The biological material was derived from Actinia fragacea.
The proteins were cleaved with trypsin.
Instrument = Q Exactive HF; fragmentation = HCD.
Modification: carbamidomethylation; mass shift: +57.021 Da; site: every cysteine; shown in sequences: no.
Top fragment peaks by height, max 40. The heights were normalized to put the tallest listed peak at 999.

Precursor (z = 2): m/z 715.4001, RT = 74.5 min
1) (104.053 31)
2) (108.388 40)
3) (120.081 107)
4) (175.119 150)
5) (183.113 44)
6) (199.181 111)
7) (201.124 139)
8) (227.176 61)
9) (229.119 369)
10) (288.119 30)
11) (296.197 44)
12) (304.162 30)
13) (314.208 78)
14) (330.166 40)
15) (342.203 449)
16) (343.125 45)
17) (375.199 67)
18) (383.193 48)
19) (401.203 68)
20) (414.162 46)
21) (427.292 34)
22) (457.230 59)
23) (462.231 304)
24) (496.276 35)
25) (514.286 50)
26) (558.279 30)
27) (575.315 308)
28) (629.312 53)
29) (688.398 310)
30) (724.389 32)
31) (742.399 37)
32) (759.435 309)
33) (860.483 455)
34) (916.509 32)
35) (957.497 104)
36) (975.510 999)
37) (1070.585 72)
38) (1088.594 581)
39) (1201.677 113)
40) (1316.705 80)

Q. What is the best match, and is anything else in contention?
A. LDILDTALLSAER, very strong

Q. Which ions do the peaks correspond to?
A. y1 175.119 | y2 304.162 | y3 375.199 | y4 462.231 | y5 575.315 | y6 688.398 | y7 759.435 | y8 860.483 | y9 975.510 | y10 1088.594 | y11 1201.677 | y12 1316.705 | b2 229.119 | b3 342.203 | b7 742.399 | y9-18 957.497 | y10-18 1070.585 | b7-18 724.389 | a2 201.124 | a3 314.208 | internal IL-28 199.181 | internal IL 227.176 | internal DTA 288.119 | internal LDT 330.166 | internal LDTA 401.203 | internal DILD 457.230

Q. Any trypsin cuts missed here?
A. The peptide contains none.